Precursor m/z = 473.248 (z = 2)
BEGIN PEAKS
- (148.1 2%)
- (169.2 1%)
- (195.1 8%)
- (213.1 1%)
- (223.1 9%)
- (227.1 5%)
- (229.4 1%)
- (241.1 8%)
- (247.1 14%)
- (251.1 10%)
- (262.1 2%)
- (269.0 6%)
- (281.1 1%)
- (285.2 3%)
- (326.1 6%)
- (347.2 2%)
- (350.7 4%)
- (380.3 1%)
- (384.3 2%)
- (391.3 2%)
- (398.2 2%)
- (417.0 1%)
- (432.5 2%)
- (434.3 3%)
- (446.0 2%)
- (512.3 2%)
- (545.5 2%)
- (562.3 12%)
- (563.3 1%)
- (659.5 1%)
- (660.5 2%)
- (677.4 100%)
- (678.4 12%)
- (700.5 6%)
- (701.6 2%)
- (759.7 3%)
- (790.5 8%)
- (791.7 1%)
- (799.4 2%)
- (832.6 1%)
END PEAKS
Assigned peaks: 347.2 -> y3; 384.3 -> b3; 434.3 -> y4; 512.3 -> b4; 562.3 -> y5; 563.3 -> y5 iso1; 677.4 -> y6; 678.4 -> y6 iso1; 790.5 -> y7; 791.7 -> y7 iso1
Suggested sequence: (ac)-ILDQSAEK
Confidence in the match: fair
Precursor neutral mass: 944.481 Da

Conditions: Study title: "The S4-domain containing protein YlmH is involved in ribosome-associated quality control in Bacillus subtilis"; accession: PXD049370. organism=Bacillus subtilis subsp. subtilis str. 168. Sample details: strain: 168; material: cells; medium: LB; extract: anti-FLAG affinity pull-down, in-gel tryptic digest. Enzyme used for proteolysis: trypsin. The instrument in this experiment was Q Exactive Plus. Expect fragment mass errors of up to 0.5 m/z.